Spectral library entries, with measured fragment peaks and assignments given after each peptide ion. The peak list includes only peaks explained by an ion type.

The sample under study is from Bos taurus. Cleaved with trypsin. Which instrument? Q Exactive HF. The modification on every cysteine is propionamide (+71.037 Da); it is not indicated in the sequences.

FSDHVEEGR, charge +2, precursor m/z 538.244
726.350 (0.364)[y6] 589.292 (0.954)[y5] 529.233 (0.679)[precursor-H2O²⁺] 490.224 (0.998)[y4]
487.190 (0.256)[b4] 464.709 (0.885)[y8²⁺] 459.196 (0.296)[a4] 455.703 (0.157)[y8-H2O²⁺]
421.193 (0.440)[y7²⁺] 363.680 (0.905)[y6²⁺] 361.185 (0.221)[y3] 253.093 (0.506)[int(DH)]
232.140 (0.650)[y2] 207.113 (0.292)[a2] 175.119 (0.573)[y1] 158.092 (0.287)[y1-NH3]
120.081 (1.000)[F immonium] 110.072 (0.428)[H immonium] 84.045 (0.148)[E-H2O immonium]
Reliability: 0.99

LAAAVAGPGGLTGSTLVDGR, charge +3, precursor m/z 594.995
905.464 (0.731)[y9] 804.416 (1.000)[y8] 670.348 (0.230)[y15-H2O²⁺] 660.360 (0.475)[y6]
634.828 (0.319)[y14-H2O²⁺] 615.328 (0.230)[y13²⁺] 559.316 (0.383)[y5] 446.233 (0.700)[y4]
426.271 (0.232)[b5] 347.167 (0.323)[y3] 327.202 (0.486)[b4] 313.185 (0.221)[int(AAAV)]
256.165 (0.574)[b3] 232.140 (0.940)[y2] 228.135 (0.364)[int(VAG)] 213.160 (0.177)[int(LV)]
185.164 (0.183)[int(LV-CO)] 185.128 (0.486)[b2] 175.119 (0.271)[y1] 171.113 (0.359)[int(AV)]
159.077 (0.207)[int(TG)] 157.133 (0.417)[a2] 143.118 (0.209)[int(AV-CO)]
Reliability: 0.99

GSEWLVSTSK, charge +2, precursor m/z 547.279
820.457 (0.261)[y7] 634.376 (0.535)[y6] 521.296 (0.521)[y5] 516.244 (0.109)[int(SEWL)]
422.225 (0.380)[y4] 335.192 (0.121)[y3] 274.103 (0.111)[b3] 256.093 (0.261)[b3-H2O]
234.145 (0.360)[y2] 216.134 (0.142)[y2-H2O] 159.092 (0.430)[W immonium] 147.113 (0.540)[y1]
145.061 (0.166)[b2] 130.086 (0.349)[y1-NH3] 129.102 (0.801)[y1-H2O] 127.051 (0.189)[b2-H2O]
117.066 (0.127)[a2] 102.056 (0.404)[E immonium] 86.097 (1.000)[L/I immonium] 84.081 (0.383)[K-NH3 immonium]
Reliability: 0.99

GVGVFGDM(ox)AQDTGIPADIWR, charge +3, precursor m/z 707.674
1233.526 (0.072)[b13-H2O] 927.506 (0.076)[y8] 757.398 (1.000)[y6] 660.350 (0.110)[y5]
589.310 (0.108)[y4] 474.285 (0.134)[y3] 379.205 (0.292)[y6²⁺] 361.197 (0.050)[y2]
313.186 (0.056)[b4] 285.193 (0.096)[a4] 256.166 (0.058)[int(VGV)] 217.083 (0.055)[int(DT)]
214.120 (0.048)[b3] 175.119 (0.210)[y1] 169.097 (0.080)[int(PA)] 159.092 (0.045)[W immonium]
157.098 (0.047)[b2]
Reliability: 0.99

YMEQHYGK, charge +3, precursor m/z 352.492
761.350 (0.060)[y6] 632.320 (0.047)[y5] 504.257 (0.096)[y4] 446.702 (0.101)[y7²⁺]
381.181 (0.060)[y6²⁺] 372.178 (0.104)[y6-H2O²⁺] 367.199 (0.057)[y3] 267.116 (0.100)[a2]
204.134 (0.110)[y2] 147.113 (0.305)[y1] 136.076 (1.000)[Y immonium] 130.087 (0.148)[y1-NH3]
129.103 (0.352)[y1-H2O] 110.072 (0.225)[H immonium] 104.053 (0.235)[M immonium] 102.055 (0.130)[E immonium]
101.071 (0.089)[Q immonium] 84.081 (0.388)[K-NH3 immonium] 84.045 (0.147)[E-H2O immonium] 74.061 (0.089)[y1²⁺]
Reliability: 0.99

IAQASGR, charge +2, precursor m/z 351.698
589.302 (0.257)[y6] 518.267 (0.170)[y5] 501.239 (0.056)[y5-NH3] 500.259 (0.028)[y5-H2O]
390.210 (0.138)[y4] 319.171 (0.066)[y3] 313.187 (0.031)[b3] 250.632 (0.104)[y5-H2O²⁺]
232.139 (0.025)[y2] 200.103 (0.034)[int(AQ)] 185.128 (0.113)[b2] 175.119 (0.159)[y1]
159.076 (0.056)[int(AS)] 158.092 (0.022)[y1-NH3] 157.133 (0.151)[a2] 141.065 (0.030)[int(AS-H2O)]
112.087 (0.069)[R-NH3 immonium] 101.071 (0.111)[Q immonium] 86.097 (1.000)[L/I immonium] 84.045 (0.104)[Q-NH3 immonium]
60.045 (0.058)[S immonium]
Reliability: 0.99